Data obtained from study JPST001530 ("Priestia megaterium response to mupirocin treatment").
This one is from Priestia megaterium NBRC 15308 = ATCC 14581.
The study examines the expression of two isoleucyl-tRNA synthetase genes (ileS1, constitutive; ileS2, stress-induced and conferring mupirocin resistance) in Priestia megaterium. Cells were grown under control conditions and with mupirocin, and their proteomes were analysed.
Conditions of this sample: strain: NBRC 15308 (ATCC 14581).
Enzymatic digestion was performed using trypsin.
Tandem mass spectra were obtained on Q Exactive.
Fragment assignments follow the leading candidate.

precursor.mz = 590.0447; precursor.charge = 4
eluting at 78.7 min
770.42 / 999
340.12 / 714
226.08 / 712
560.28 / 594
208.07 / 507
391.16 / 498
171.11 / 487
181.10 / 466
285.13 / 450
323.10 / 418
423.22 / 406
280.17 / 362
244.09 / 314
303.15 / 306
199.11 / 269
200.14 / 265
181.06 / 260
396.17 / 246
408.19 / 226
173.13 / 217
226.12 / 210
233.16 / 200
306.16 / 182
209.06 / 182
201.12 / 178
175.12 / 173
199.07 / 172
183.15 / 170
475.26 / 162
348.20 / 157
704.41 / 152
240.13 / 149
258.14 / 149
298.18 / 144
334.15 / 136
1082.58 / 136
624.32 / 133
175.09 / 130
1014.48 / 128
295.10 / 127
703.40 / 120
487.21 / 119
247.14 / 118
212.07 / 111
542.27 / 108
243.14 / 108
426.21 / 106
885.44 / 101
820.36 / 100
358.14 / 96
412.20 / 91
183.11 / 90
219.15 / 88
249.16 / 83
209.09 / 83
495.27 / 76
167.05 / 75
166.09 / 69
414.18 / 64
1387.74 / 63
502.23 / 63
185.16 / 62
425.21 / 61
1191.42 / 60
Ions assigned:
y3 +FEK: 423.22
y4 +H: 560.28
y6 +PI: 770.42
y7 +D: 885.44
y8 +E: 1014.48
b2 +EN: 244.09
b3 +N: 358.14
y2-H2O: 258.14
y4-H2O: 542.27
b2-H2O: 226.08
b3-H2O: 340.12
internal-PTV-H2O: 280.17
internal-PTV: 298.18
internal-PIH: 348.20
internal-HFE-H2O: 396.17
internal-HFE: 414.18
internal-NKED: 487.21
internal-PIHF: 495.27
internal-PIHFE: 624.32
Candidates:
1) ENNIPTVFWNKEDPIHFEK [probable, 90%]
PTMs: none
Calculated monoisotopic mass: 2356.1488 Da
Precursor mass error: +0.4 ppm
Explained intensity: 40%
Cleavages seen: 7 of 18
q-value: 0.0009
From protein: Glycosyl transferases group 1 family protein (BG04_3406, A0A0B6AVE4)
Position in protein: 265-283
Precursor neutral mass: 2356.150 Da